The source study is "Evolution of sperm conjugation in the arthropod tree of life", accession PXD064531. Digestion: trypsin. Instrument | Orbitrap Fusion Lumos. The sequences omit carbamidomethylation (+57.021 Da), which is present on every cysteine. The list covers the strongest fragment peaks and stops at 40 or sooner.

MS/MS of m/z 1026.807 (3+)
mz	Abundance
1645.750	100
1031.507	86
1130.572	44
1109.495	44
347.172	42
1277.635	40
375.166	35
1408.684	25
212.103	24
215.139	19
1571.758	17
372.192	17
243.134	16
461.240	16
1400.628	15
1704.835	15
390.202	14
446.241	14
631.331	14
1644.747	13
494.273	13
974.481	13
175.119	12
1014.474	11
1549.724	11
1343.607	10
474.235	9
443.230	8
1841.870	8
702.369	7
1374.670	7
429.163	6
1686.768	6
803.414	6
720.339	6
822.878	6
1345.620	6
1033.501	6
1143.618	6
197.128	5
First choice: EIFAILQNCSDTDYMFVGGNTAHGVYR
Est. probability: 99%
Mods: only the fixed ones
Chemical formula: C135H200N36O43S2
Intensity explained: 48%
Bond coverage: 14 of 26
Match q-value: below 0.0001
Source protein: FAD-binding PCMH-type domain-containing protein (g.42833, A0A1B6G9B1)
Position in protein: 239-265
Precursor neutral mass: 3077.399 Da
Order not fixed by the main ion series: E1-I2, I5-T12, D13-Y14, G19-N20, G24-Y26
What each peak is:
m/z 175.119: y1
m/z 215.139: a2
m/z 243.134: b2
m/z 372.192: b3-18
m/z 390.202: b3
m/z 443.230: b4-18
m/z 461.240: b4
m/z 494.273: y4
m/z 631.331: y5
m/z 702.369: y6
m/z 803.414: y7
m/z 974.481: y9
m/z 1014.474: y10-17
m/z 1031.507: y10
m/z 1130.572: y11
m/z 1277.635: y12
m/z 1408.684: y13
m/z 1686.768: y15